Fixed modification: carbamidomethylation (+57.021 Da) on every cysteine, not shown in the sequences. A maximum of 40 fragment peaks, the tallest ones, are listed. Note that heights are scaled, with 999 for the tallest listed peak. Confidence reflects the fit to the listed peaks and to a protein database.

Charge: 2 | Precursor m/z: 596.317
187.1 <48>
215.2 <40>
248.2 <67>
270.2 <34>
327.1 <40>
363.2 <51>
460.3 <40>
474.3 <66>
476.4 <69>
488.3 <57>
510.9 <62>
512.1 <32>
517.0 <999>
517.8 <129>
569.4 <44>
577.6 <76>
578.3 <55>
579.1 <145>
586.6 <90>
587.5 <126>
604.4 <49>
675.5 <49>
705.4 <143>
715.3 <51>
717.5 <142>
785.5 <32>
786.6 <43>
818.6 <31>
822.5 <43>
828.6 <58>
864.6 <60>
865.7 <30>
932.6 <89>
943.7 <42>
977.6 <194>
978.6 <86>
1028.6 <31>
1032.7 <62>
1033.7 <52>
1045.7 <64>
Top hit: SAPAFIQLDTK at M+1 (confidence 0.90)
Chemical formula: C54H87N13O17 | Matched intensity: 52% | Cleavages seen: 7 of 10 | Neutral mass: 1190.619 Da (M+1 peak) | Order taken from the database: S1-A2, P3-A4, T10-K11
Interpreted peaks:
y2 248.2
b4 327.1
y3 363.2
b5 474.3
y4 476.4
y9++ 517.0
b6-H2O 569.4
y5 604.4
b7 715.3
y6 717.5
b8 828.6
y7 864.6
y7 isotope 865.7
b9 943.7
y9 1032.7
y9 isotope 1033.7

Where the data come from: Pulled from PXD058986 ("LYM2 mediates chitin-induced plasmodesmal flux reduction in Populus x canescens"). The sample comes from Populus tremula x Populus alba. The study asks whether poplar LYM2 paralogs and PcLYM2-2 splice variants are made as proteins and bind chitin. Leaf protein extracts of soil-grown grey poplar were enriched on chitin magnetic beads, and the pull-downs were separated by SDS-PAGE, digested in-gel and analysed by LC-MS/MS; there is no control group. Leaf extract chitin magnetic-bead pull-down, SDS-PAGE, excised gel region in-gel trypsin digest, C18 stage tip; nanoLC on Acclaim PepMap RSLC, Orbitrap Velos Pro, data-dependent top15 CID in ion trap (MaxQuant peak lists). Conditions of this sample: strain: INRA 717-1B4; material: leaf; extract: chitin bead affinity pull-down, SDS-PAGE gel slice in-gel tryptic digest. Peptides were produced with trypsin as the protease. Spectra from LTQ Orbitrap Velos. The fragment scans are low resolution (about ±0.5 m/z).